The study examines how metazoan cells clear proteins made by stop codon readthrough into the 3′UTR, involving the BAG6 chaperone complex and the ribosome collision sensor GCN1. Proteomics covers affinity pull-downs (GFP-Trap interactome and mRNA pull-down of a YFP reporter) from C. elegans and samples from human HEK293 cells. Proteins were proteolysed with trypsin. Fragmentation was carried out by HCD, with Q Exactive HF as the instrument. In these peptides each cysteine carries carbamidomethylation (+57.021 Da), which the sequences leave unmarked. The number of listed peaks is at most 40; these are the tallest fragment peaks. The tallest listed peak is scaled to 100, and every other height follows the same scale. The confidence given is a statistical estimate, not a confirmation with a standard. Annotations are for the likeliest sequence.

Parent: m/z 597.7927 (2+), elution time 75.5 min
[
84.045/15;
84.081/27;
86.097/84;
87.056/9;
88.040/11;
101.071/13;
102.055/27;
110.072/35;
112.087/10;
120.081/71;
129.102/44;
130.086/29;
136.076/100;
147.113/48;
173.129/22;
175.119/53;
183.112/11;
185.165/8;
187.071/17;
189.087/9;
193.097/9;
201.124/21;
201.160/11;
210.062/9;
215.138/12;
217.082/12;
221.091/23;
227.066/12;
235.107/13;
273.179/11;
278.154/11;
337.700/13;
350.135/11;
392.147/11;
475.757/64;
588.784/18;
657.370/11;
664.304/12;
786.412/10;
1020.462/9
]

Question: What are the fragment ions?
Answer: 175.119 (y1 +R), 273.179 (y4 2+ +TIR), 337.700 (y5 2+ +E), 475.757 (y7 2+ +FE), 392.147 (b3 +[+42.0106]-SDF), 1020.462 (b8), 657.370 (y5-NH3), 786.412 (y6-NH3), 227.066 (b2-H2O), 102.055 (a1), 217.082 (a2), 588.784 (parent-H2O 2+), 215.138 (int. TI), 84.045 (E-H2O immonium), 86.097 (L/I immonium), 88.040 (D immonium), 112.087 (R-NH3 immonium), 120.081 (F immonium)

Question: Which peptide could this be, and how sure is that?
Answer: [+42.0106]-SDFEETIRR - firm, 99%

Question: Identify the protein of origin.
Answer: Dynein light chain roadblock (dyrb-1, Q22752, Caenorhabditis elegans), residues 2 to 10.

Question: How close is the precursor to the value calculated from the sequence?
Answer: We calculate m/z 597.7911, so the error is +2.7 ppm.

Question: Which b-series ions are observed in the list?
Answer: b3 and b8.

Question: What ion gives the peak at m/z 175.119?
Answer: Assignment for m/z 175.119: y1, i.e. the last residue (R), charge 1+.